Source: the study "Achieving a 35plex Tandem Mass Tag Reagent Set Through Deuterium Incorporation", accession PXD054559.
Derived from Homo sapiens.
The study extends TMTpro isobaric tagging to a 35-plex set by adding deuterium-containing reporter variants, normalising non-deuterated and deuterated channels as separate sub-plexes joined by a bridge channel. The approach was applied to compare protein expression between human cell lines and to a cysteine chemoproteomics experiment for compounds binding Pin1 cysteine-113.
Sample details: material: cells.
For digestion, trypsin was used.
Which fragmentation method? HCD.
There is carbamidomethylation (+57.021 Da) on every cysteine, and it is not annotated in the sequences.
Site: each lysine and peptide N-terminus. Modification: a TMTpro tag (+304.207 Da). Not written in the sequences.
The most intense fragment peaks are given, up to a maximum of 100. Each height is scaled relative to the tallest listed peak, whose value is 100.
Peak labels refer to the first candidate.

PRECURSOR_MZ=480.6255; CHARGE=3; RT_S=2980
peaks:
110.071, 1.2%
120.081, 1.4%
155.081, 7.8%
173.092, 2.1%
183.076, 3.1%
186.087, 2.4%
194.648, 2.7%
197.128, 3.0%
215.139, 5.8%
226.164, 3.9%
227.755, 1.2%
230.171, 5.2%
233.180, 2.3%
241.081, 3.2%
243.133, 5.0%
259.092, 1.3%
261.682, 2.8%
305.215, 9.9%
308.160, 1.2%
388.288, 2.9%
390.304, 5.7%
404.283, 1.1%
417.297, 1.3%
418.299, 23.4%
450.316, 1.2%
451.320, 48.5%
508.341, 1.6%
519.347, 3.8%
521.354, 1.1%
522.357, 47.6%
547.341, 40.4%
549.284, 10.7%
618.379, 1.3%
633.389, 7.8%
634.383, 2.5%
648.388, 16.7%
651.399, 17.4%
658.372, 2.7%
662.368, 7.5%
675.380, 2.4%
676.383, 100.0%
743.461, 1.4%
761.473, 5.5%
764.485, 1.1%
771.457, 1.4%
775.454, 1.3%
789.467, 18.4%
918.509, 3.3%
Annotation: y1 +K = 451.320, y1²⁺ = 226.164, y2 +A = 522.357, y2²⁺ = 261.682, y3 +E = 651.399, y4 +L = 764.485, b1 +L = 418.299, b2 +E = 547.341, b3 +E = 676.383, b4 +L = 789.467, b5 +E = 918.509, y3-H2O = 633.389, b3-H2O = 658.372, b4-H2O = 771.457, a1 = 390.304, a2 = 519.347, a3 = 648.388, a4 = 761.473, int. EL-CO = 215.139, int. EE-H2O = 241.081, int. EL = 243.133, int. EE = 259.092, intact tag = 305.215
Ranked matches:
* LEELEAK (prob. 0.60)
* LEEIEAK (prob. 0.40)